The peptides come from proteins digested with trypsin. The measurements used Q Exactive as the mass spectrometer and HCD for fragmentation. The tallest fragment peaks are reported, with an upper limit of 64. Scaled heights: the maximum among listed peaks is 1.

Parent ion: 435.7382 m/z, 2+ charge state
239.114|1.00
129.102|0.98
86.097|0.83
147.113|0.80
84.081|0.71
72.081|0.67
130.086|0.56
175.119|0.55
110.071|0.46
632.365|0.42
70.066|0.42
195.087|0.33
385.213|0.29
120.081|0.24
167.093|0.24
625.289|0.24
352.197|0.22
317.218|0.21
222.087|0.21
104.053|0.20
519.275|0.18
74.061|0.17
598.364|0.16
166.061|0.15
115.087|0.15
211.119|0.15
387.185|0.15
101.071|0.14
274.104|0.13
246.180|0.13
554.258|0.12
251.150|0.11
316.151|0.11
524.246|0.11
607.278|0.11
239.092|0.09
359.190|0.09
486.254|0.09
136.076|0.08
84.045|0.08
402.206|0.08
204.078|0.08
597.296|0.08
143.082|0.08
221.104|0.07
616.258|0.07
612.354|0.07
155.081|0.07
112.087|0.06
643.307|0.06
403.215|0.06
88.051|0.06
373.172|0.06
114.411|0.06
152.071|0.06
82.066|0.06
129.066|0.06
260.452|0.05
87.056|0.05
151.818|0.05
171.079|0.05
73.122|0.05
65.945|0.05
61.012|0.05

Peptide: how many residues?
A total of 8 residues.

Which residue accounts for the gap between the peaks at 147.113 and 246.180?
A difference of 99.067 is observed; it matches valine (V), residue mass 99.068.

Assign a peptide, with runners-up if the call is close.
THLSDAVK
Est. probability: 99%

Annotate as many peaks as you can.
147.113: y1 +K | 246.180: y2 +V | 317.218: y3 +A | 519.275: y5 +SD | 632.365: y6 +L | 385.213: y7(2+) +H | 239.114: b2 +TH | 352.197: b3 +L | 554.258: b5 +SD | 625.289: b6 +A | 129.102: y1-H2O | 130.086: y1-NH3 | 221.104: b2-H2O | 607.278: b6-H2O | 74.061: a1 | 211.119: a2 | 597.296: a6 | 251.150: internal HL | 274.104: internal SDA | 316.151: internal LSD | 373.172: internal SDAV | 387.185: internal LSDA | 72.081: Imm-V | 84.081: Imm-K-NH3 | 86.097: Imm-L/I | 110.071: Imm-H

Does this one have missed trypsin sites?
No missed cleavages.